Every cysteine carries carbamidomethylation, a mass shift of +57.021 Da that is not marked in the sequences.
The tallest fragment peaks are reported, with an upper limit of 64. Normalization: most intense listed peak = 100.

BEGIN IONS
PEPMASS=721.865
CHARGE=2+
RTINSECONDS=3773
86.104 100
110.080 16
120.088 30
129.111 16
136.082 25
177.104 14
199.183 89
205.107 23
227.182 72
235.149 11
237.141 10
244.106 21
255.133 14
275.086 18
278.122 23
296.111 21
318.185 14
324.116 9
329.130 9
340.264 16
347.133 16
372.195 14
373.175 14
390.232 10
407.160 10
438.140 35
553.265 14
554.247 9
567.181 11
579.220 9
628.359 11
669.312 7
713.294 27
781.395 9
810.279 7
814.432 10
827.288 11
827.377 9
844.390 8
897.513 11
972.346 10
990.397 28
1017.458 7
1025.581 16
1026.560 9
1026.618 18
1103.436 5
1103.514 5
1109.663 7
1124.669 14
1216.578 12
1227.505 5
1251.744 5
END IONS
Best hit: IILIYNCYQDK (prob. 0.99)
Modifications: only the fixed ones
Elemental formula: C66H103N15O19S
Monoisotopic mass: 1441.7275 Da
Intensity explained: 32%
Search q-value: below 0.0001
Measured neutral mass: 1441.715 Da
What each peak is: y4 (553.27); y5 (713.29); y7 (990.40); y8 (1103.51); y9 (1216.58); b2 (227.18); b3 (340.26); y3-H2O (372.20); y3-NH3 (373.18); a2 (199.18); internal YQD (407.16)

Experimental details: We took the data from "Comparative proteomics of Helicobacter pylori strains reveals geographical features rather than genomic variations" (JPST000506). Recorded for this sample: organism: Helicobacter pylori. Protease for the digest: trypsin.